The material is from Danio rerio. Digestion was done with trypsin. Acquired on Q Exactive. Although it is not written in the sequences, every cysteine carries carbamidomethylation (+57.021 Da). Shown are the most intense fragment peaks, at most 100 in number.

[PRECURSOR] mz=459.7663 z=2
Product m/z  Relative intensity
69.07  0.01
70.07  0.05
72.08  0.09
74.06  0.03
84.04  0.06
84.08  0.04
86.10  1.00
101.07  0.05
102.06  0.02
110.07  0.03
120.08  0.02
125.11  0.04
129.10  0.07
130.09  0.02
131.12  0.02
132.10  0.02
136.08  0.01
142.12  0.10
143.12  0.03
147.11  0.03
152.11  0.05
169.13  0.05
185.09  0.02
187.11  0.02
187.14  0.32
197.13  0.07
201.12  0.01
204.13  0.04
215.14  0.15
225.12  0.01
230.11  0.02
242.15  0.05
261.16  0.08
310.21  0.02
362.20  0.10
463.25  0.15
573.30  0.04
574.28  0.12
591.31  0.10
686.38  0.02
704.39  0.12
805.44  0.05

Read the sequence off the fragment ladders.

The precursor's neutral mass is 917.518 Da, given m/z 459.7663 and charge 2+.

The y-ion series, read from the C-terminus, with a start of 19.018 (water plus a proton):
y1 147.11: +128.09 = K
y2 204.13: +57.02 = G
y3 261.16: +57.03 = G
y4 362.20: +101.04 = T
y5 463.25: +101.05 = T
y6 591.31: +128.06 = Q
y7 704.39: +113.08 = L/I
y8 805.44: +101.05 = T
Last y ion to whole peptide (MH+): 113.09 = L/I

LTIQTTGGK, calculated mass 917.518 Da, is the peptide that was matched. The mass differences alone cannot distinguish L from I.

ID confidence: 0.99
Interpreted peaks:
147.11,y1+ +K
204.13,y2+ +G
261.16,y3+ +G
362.20,y4+ +T
463.25,y5+ +T
591.31,y6+ +Q
704.39,y7+ +I
805.44,y8+ +T
215.14,b2+ +LT
129.10,y1-H2O+
130.09,y1-NH3+
187.11,y2-NH3+
573.30,y6-H2O+
574.28,y6-NH3+
686.38,y7-H2O+
197.13,b2-H2O+
310.21,b3-H2O+
187.14,a2+
230.11,internal-QT
242.15,internal-IQ
74.06,immonium T
84.04,immonium Q-NH3
84.08,immonium K-NH3
86.10,immonium L/I
101.07,immonium Q